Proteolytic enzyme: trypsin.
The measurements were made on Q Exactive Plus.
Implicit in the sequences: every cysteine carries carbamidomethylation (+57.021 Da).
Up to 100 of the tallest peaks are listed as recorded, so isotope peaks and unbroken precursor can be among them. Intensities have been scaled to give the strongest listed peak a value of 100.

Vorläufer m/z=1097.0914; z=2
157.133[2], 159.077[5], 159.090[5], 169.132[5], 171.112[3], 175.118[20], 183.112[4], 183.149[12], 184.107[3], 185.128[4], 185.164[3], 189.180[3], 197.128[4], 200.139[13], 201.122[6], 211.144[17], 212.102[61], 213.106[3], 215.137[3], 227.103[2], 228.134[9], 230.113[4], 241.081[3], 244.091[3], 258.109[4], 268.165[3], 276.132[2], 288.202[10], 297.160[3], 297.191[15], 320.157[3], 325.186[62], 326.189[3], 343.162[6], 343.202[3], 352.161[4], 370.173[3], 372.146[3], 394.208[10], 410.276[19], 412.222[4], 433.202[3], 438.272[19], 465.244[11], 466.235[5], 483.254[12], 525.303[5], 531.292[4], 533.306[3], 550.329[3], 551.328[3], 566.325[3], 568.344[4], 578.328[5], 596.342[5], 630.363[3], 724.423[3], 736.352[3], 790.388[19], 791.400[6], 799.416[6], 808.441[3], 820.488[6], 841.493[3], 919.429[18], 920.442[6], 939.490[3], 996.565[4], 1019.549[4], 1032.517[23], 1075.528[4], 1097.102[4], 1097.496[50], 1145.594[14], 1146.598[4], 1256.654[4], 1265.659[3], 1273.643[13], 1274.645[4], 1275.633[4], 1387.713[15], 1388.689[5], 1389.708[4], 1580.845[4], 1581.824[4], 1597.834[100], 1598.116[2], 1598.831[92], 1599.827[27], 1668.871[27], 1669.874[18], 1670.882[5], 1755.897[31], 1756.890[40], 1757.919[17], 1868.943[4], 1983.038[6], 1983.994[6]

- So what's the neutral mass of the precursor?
  2192.168 Da, i.e. (m/z − 1.00728) × 2.

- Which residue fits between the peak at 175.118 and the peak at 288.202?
  The gap amounts to 113.084; the matching residue is leucine or isoleucine (L/I) at residue mass 113.084.

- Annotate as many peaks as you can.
  1597.834 (y13+), 1598.831 (y13+ 13C), 325.186 (b3+), 212.102 (internal PN), 1756.890 (y15+ 13C), 1755.897 (y15+), 1668.871 (y14+), 1599.827 (y13+ 13C2), 1032.517 (y8+), 175.118 (y1+), 410.276 (a4+), 790.388 (y6+), 438.272 (b4+), 1669.874 (y14+ 13C), 919.429 (y7+), 211.144 (b2+), 1387.713 (y11+), 297.191 (a3+), 1145.594 (y9+), 200.139 (internal NI-CO), 1273.643 (y10+), 483.254 (internal PNISA), 183.149 (a2+), 288.202 (y2+), 228.134 (internal NI), 1983.038 (y17+), 343.162 (internal VNE), 201.122 (internal IS), 799.416 (y13++), 596.342 (b6+), 525.303 (b5+), 578.328 (b6-H2O+), 159.077 (internal SA), 1670.882 (y14+ 13C2), 1146.598 (y9+ 13C), 568.344 (a6+), 1256.654 (y10-NH3+), 183.112 (internal IS-H2O), 1274.645 (y10+ 13C), 412.222 (internal PNIS), 531.292 (y4+), 630.363 (y5+), 184.107 (internal PN-CO), 326.189 (b3+ 13C), 566.325 (internal PLNQL), 244.091 (internal NE), 213.106 (internal PN 13C)

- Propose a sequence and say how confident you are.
  1. LPNISAPLNQLLECVNELR (confidence 0.99)